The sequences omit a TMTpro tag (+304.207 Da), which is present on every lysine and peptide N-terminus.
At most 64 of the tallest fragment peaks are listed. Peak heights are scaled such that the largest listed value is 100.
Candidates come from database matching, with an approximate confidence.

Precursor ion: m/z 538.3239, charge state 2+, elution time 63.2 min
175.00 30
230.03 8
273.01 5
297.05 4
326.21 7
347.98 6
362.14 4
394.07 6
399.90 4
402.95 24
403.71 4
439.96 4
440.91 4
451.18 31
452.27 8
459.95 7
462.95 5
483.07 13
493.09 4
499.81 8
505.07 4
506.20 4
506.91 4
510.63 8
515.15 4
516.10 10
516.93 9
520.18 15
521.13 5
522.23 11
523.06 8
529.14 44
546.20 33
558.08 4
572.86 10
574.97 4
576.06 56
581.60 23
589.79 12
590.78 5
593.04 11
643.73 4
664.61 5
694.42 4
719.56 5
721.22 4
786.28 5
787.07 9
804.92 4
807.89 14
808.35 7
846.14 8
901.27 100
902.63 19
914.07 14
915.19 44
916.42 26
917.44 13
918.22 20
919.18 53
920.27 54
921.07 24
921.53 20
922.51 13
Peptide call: GTLPLDR
Posterior probability: 0.60
Lower-ranked matches: GTLPIDR (confidence 0.30)
Mass alone cannot separate the I and L versions.
Peaks accounted for for the first candidate:
175.00 30 y1
230.03 8 none
273.01 5 y2-NH3
297.05 4 none
326.21 7 none
347.98 6 none
362.14 4 b1
394.07 6 none
399.90 4 none
402.95 24 y3
403.71 4 none
439.96 4 none
440.91 4 none
451.18 31 none
452.27 8 none
459.95 7 none
462.95 5 b2
483.07 13 y4-NH3
493.09 4 none
499.81 8 none
505.07 4 none
506.20 4 none
506.91 4 none
510.63 8 none
515.15 4 none
516.10 10 none
516.93 9 none
520.18 15 none
521.13 5 none
522.23 11 none
523.06 8 none
529.14 44 prec-H2O(2+)
546.20 33 none
558.08 4 b3-H2O
572.86 10 none
574.97 4 none
576.06 56 b3
581.60 23 none
589.79 12 none
590.78 5 none
593.04 11 none
643.73 4 none
664.61 5 none
694.42 4 none
719.56 5 none
721.22 4 none
786.28 5 b5
787.07 9 none
804.92 4 none
807.89 14 none
808.35 7 none
846.14 8 none
901.27 100 b6
902.63 19 none
914.07 14 none
915.19 44 none
916.42 26 none
917.44 13 none
918.22 20 none
919.18 53 none
920.27 54 none
921.07 24 none
921.53 20 none
922.51 13 none

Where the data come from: The sample was obtained from Bacillus phage SPO1. Sample details: material: phage-infected cell lysate; extract: soluble protein after heat treatment (PISA); multiplexed conditions: buffer control, 3′3′-cGAMP 200 µM, 3′3′-cGG 200 µM; heat gradient 48–58 °C. The protease used was trypsin. MS2 spectra: CID, acquired on Orbitrap Eclipse. Expect fragment mass errors of up to 0.5 m/z.